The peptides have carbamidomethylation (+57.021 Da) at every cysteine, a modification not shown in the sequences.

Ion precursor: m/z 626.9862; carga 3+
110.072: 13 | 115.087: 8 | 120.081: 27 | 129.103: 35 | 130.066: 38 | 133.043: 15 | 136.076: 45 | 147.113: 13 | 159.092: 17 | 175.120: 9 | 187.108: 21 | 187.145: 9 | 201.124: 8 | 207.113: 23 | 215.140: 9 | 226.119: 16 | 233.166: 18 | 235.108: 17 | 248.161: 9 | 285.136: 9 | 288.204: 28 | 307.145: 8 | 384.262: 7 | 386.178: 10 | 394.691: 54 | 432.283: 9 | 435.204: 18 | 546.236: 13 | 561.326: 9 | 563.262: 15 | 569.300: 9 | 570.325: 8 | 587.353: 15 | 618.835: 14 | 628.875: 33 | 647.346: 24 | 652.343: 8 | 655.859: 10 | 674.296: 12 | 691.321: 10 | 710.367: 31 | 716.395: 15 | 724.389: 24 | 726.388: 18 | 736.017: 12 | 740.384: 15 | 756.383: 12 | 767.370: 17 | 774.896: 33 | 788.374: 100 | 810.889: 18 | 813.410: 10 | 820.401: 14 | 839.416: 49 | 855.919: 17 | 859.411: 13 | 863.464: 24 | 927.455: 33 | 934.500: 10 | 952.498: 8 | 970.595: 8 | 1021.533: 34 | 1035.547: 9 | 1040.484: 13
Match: KAALADADGNIDYEALTK - confident
Modifications: none | Calculated monoisotopic mass: 1877.9371 Da | Precursor error: -0.2 ppm | Share of listed intensity explained: 22% | Backbone bonds with an ion: 11 of 17 | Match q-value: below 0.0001 | Measured neutral mass: 1877.937 Da | Order taken from the database: K1-L4, A5-D6, A7-D8, A15-L16
What each peak is: 129.10 (y(1)-H2O) | 136.08 (imm. Y) | 147.11 (y(1)) | 248.16 (y(2)) | 384.26 (b(4)) | 432.28 (y(4)) | 561.33 (y(5)) | 570.33 (b(6)) | 724.39 (y(6)) | 756.38 (b(8)) | 813.41 (b(9)) | 839.42 (y(7)) | 927.46 (b(10)) | 952.50 (y(8))

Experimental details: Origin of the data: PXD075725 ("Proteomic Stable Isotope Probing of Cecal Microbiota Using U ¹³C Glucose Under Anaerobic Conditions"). Digestion: trypsin. For these measurements the instrument was Orbitrap Fusion Lumos and fragmentation was done by HCD.